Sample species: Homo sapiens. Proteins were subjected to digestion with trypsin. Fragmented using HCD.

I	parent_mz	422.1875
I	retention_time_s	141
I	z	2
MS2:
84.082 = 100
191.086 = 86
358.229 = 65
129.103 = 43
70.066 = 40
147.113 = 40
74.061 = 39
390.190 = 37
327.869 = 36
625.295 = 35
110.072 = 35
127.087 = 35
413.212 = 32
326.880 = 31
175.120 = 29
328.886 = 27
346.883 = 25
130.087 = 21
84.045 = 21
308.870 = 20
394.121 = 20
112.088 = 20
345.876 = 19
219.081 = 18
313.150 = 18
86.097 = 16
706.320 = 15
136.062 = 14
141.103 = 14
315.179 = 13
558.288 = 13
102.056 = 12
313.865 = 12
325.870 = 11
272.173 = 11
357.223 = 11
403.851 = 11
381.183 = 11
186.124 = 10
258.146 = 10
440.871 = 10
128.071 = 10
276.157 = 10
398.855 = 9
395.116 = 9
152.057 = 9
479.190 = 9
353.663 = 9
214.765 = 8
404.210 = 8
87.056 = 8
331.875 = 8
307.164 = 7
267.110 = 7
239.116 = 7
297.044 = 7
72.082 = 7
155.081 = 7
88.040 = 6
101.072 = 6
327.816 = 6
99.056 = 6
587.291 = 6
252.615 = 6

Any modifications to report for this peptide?
Yes. To report: oxidation on M1.

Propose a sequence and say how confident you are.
{"M(ox)APDHEK": 0.95}

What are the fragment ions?
70.066 -> imm(P); 84.045 -> imm(E-H2O); 84.082 -> imm(K-NH3); 88.040 -> imm(D); 102.056 -> imm(E); 110.072 -> imm(H); 129.103 -> y(1)-H2O; 130.087 -> y(1)-NH3; 147.113 -> y(1); 155.081 -> b(2)-CH4SO; 191.086 -> a(2); 219.081 -> b(2); 258.146 -> y(2)-H2O; 276.157 -> y(2); 313.150 -> y(5) 2+; 390.190 -> p-CH4SO 2+; 413.212 -> y(3); 479.190 -> int(PDHE); 625.295 -> y(5)

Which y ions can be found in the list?
y1, y2, y3 and y5.